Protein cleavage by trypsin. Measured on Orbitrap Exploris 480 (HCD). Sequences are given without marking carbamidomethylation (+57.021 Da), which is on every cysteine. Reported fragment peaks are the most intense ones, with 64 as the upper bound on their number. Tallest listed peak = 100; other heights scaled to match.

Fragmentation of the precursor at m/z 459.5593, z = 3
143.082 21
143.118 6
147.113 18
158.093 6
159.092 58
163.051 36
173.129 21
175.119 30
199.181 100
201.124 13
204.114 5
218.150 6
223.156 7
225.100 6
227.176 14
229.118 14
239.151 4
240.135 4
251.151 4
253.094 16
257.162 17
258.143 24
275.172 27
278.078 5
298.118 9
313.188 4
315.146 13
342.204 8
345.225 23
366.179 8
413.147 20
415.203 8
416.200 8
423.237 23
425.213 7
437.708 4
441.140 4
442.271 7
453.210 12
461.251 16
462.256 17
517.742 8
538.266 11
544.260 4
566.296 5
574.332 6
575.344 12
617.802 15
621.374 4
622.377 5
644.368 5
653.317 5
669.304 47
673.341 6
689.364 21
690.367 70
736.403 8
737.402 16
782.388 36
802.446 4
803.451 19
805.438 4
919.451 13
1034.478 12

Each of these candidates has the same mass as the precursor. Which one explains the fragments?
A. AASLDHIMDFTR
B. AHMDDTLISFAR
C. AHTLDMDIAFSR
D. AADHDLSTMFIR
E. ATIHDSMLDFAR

A, that is, AASLDHIMDFTR. b and y ions matched: 11 for A, 2 for B, 5 for C, 4 for D and 4 for E.

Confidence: near certain
Peak assignments: 143.082 (b2), 158.093 (y1-NH3), 175.119 (y1), 366.179 (int LDH), 423.237 (y3), 453.210 (int SLDH), 517.742 (y8²⁺), 538.266 (y4), 617.802 (y10²⁺), 653.317 (y11²⁺), 669.304 (y5), 782.388 (y6), 919.451 (y7), 1034.478 (y8)